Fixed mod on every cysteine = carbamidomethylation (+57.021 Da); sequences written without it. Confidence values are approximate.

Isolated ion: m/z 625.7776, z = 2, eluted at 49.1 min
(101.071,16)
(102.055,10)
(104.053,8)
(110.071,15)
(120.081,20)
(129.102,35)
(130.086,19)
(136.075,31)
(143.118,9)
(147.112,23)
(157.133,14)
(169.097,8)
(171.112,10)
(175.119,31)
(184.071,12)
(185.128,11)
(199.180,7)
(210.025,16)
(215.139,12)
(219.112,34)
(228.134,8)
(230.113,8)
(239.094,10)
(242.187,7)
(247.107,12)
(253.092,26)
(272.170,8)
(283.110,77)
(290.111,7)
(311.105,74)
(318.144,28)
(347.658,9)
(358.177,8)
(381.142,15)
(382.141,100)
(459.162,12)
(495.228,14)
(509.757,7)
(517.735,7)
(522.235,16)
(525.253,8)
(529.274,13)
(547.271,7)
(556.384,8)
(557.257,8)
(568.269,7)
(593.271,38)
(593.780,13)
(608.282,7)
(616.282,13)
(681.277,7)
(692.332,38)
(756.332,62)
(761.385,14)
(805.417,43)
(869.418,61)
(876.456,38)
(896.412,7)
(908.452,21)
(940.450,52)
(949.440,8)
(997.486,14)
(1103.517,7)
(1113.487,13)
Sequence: M(+15.99)YALYAAM(+15.99)ER
ID confidence: fairly high
Next best: none
Modifications: oxidation on M1 and oxidation on M8
Monoisotopic mass: 1249.5471 Da
Explained intensity: 61%
Cleavages seen: 7 of 9
Observed mass: 1249.541 Da
Order not fixed by the main ion series: A7-E9
Peak annotations:
- 102.06: E immonium
- 104.05: M immonium
- 136.08: Y immonium
- 157.13: int AL-CO
- 175.12: y1
- 185.13: int AL
- 247.11: b2-CH4SO
- 283.11: a2
- 311.11: b2
- 318.14: b3-CH4SO
- 382.14: b3
- 495.23: b4
- 522.24: y4
- 529.27: y5-CH4SO
- 593.27: y5
- 593.78: precursor-CH4SO^2+
- 692.33: y6-CH4SO
- 756.33: y6
- 805.42: y7-CH4SO
- 869.42: y7
- 876.46: y8-CH4SO
- 940.45: y8
- 1103.52: y9

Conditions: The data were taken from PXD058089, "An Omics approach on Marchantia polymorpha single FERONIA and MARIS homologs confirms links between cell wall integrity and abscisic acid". Sample from Marchantia polymorpha. Conditions of this sample: run type: fraction series; material: thallus with rhizoids; pooled conditions: Tak-1, Tak-2, Mpfer-1, Mpmri-1; extract: strong cation exchange fractionation; fraction: SCX fraction 7. Enzyme used for proteolysis: trypsin. How were the spectra acquired? On Q Exactive Plus, using HCD.